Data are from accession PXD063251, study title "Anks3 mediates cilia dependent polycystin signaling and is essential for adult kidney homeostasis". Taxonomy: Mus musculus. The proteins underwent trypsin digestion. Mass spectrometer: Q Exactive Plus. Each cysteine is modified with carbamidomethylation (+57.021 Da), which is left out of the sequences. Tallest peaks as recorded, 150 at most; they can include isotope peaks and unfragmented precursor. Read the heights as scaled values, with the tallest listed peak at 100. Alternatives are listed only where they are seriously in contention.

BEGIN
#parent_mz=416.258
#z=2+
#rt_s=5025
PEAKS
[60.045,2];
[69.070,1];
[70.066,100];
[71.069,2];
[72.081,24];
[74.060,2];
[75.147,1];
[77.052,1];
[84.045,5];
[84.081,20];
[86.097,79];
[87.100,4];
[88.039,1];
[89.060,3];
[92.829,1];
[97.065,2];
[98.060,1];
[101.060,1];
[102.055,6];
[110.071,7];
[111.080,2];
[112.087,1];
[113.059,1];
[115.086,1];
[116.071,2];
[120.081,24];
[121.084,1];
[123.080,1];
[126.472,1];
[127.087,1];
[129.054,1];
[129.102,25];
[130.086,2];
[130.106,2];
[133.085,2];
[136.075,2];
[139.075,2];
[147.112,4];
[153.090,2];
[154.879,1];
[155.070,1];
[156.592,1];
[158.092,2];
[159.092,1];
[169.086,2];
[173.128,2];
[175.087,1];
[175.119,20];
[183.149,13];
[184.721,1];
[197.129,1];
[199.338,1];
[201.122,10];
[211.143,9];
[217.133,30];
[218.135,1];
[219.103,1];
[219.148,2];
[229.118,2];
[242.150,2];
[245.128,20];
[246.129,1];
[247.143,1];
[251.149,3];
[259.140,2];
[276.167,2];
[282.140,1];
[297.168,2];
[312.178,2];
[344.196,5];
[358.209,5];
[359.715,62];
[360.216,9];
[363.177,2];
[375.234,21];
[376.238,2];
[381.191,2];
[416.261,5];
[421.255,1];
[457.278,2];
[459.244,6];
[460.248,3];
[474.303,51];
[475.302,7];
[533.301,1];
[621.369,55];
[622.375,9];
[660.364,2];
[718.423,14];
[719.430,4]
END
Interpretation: LPFVVTR (almost certain, 99%)
Mods: none; Calculated mass: 830.5014 Da; Share of listed intensity explained: 80%; Source protein: Myosin-9 (Myh9, Q8VDD5); Location: 1926-1932; Species: Mus musculus; Peptide ends: one end was not made by the enzyme; Stretches of unproven order: none
Ion assignments:
70.07,imm. P
71.07,imm. P iso1
72.08,imm. V
74.06,imm. T
86.10,imm. L/I
87.10,imm. L/I iso1
112.09,imm. R-NH3
120.08,imm. F
121.08,imm. F iso1
158.09,y1-NH3
173.13,internal VT-CO
175.12,y1
183.15,a2
201.12,internal VT
211.14,b2
217.13,internal PF-CO
218.14,internal PF-CO iso1
219.15,internal FV-CO
245.13,internal PF
246.13,internal PF iso1
247.14,internal FV
259.14,y2-NH3
276.17,y2
344.20,internal PFV
358.21,b3
359.72,y6++
360.22,y6++ iso1
375.23,y3
376.24,y3 iso1
457.28,b4
474.30,y4
475.30,y4 iso1
621.37,y5
622.38,y5 iso1
718.42,y6
719.43,y6 iso1